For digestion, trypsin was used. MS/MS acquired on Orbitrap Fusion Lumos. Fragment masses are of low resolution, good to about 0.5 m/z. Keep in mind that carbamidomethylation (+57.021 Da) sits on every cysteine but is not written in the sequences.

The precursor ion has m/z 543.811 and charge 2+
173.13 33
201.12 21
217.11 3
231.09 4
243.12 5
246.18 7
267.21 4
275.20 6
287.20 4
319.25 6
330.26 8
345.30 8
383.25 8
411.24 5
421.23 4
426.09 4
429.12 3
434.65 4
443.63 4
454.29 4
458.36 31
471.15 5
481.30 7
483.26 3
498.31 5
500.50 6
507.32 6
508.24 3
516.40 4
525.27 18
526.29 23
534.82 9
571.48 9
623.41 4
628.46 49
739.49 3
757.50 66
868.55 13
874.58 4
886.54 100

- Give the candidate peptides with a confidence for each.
  SLEEGILVAR
ID confidence: 0.99

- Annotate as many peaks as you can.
  y2	246.18
y3	345.30
y4	458.36
y5	571.48
y6	628.46
y7	757.50
y8	886.54
y9++	500.50
b2	201.12
b3	330.26
b5	516.40
y7-H2O	739.49
y8-H2O	868.55
b5-H2O	498.31
a2	173.13
precursor-H2O++	534.82

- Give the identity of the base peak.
  The peak at m/z 886.54 belongs to y8, i.e. the last 8 residues (EEGILVAR), charge 1+.

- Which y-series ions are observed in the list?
  y2, y3, y4, y5, y6, y7, y8 and y9.

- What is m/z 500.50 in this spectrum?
  The signal at m/z 500.50 corresponds to y9++, namely the last 9 residues (LEEGILVAR), charge 2+.

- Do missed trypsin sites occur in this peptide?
  No missed cleavages.